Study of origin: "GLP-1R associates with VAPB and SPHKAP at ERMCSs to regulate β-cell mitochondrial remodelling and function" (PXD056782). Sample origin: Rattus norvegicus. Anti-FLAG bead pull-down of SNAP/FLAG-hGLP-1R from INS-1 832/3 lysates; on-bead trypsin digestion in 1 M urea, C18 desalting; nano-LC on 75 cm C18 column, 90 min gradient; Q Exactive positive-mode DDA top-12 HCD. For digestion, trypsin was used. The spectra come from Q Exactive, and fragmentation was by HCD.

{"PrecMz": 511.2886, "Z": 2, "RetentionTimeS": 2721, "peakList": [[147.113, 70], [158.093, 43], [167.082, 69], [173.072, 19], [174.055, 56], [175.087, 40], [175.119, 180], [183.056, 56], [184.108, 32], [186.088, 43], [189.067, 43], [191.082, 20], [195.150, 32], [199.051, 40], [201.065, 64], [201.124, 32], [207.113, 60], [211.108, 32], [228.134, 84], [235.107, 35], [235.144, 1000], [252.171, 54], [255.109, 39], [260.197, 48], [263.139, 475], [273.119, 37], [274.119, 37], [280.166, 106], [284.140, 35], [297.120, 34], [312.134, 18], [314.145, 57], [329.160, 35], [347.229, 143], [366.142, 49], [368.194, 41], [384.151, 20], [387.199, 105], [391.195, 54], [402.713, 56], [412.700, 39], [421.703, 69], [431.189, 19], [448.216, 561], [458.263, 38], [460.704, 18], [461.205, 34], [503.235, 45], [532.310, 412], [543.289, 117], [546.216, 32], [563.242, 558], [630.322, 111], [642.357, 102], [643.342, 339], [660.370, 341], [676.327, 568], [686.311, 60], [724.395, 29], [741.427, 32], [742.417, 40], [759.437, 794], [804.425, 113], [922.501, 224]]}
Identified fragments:
mz,ion
175.119,y1 +R
391.195,y3 +ES
660.370,y6 +VGL
759.437,y7 +V
922.501,y8 +Y
263.139,b2 +VY
158.093,y1-NH3
543.289,y5-H2O
642.357,y6-H2O
643.342,y6-NH3
741.427,y7-H2O
742.417,b7-H2O
235.144,a2
Assignment: VYVVGLESR
ID confidence: 80%
Other candidates: VYVVLGESR, probability 15%
Two adjacent residues could be the other way round.
Neutral mass: 1020.563 Da